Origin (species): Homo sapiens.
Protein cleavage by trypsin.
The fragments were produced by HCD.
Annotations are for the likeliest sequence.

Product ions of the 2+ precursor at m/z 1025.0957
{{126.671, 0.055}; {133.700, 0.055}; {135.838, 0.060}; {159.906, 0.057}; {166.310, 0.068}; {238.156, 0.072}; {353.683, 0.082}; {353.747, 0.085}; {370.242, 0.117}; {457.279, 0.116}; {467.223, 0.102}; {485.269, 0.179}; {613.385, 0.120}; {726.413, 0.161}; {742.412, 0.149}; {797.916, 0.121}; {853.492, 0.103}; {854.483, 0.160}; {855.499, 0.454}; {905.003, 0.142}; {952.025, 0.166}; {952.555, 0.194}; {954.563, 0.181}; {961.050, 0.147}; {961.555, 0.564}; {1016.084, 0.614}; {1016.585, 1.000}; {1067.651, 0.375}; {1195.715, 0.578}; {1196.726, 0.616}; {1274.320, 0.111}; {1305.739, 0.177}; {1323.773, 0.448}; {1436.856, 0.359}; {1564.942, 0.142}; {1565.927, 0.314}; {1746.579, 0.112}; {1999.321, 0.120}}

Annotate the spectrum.
1016.585 is precursor-NH3²⁺ | 1196.726 is y11 isotope | 1016.084 is precursor-H2O²⁺ | 1195.715 is y11 | 855.499 is y7 | 1323.773 is y12 | 1067.651 is y9 | 1436.856 is y13 | 954.563 is y8 | 485.269 is b4 | 1305.739 is y12-H2O | 952.025 is b17²⁺ | 726.413 is b6 | 854.483 is b7 | 742.412 is y6 | 961.050 is y17²⁺ | 1564.942 is y14 | 613.385 is y5 | 370.242 is b3 | 457.279 is y4

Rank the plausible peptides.
KLQN[Deamidated]QLQGAIVIERPNVK (0.90)

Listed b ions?
b3, b4, b6, b7 and b17.

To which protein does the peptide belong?
Vacuolar protein sorting-associated protein 4B (VPS4B, O75351), residues 115 to 132.

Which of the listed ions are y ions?
y4, y5, y6, y7, y8, y9, y11, y12, y13, y14 and y17.

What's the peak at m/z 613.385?
You are looking at y5 at m/z 613.385, which corresponds to the last 5 residues (RPNVK), charge 1+.